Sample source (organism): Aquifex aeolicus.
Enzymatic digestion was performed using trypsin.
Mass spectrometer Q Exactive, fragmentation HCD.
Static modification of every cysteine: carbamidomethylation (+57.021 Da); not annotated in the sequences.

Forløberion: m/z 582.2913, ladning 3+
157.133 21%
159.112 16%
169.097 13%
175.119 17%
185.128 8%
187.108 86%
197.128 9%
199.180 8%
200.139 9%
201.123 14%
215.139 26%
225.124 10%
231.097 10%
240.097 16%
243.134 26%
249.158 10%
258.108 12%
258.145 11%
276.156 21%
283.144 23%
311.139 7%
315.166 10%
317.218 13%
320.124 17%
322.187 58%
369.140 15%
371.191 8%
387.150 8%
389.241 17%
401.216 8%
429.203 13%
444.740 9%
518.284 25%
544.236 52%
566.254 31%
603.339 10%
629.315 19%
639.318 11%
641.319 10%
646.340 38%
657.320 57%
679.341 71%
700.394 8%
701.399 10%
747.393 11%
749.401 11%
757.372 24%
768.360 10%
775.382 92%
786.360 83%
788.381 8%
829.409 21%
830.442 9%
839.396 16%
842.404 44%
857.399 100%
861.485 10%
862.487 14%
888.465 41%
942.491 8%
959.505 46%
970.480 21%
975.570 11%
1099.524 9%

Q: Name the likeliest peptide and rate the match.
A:
#1 EREELEALEQELEK - secure

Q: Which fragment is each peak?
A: 857.399 (b7) | 775.382 (y6) | 786.360 (b6) | 657.320 (b5) | 544.236 (b4) | 959.505 (y8) | 888.465 (y7) | 646.340 (y5) | 215.139 (EL-CO internal) | 243.134 (EL internal) | 518.284 (y4) | 757.372 (y6-H2O) | 276.156 (y2) | 970.480 (b8) | 157.133 (AL-CO internal) | 829.409 (a7) | 629.315 (y5-NH3) | 389.241 (y3) | 240.097 (EQ-H2O internal) | 839.396 (b7-H2O) | 369.140 (EQE-H2O internal) | 429.203 (b7++) | 258.108 (EQ internal) | 258.145 (y2-H2O) | 225.124 (EL-H2O internal) | 768.360 (b6-H2O) | 444.740 (y7++) | 1099.524 (b9) | 371.191 (LEQ internal) | 185.128 (AL internal) | 387.150 (EQE internal) | 942.491 (a8)

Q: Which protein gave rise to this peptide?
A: DNA-directed RNA polymerase subunit beta (rpoB, O67762), residues 1034 to 1047.

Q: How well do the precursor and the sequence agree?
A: The theoretical value, m/z 582.2915, yields a relative error of -0.3 ppm.

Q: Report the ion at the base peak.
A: m/z 857.399: b7, the first 7 residues (EREELEA), charge 1+.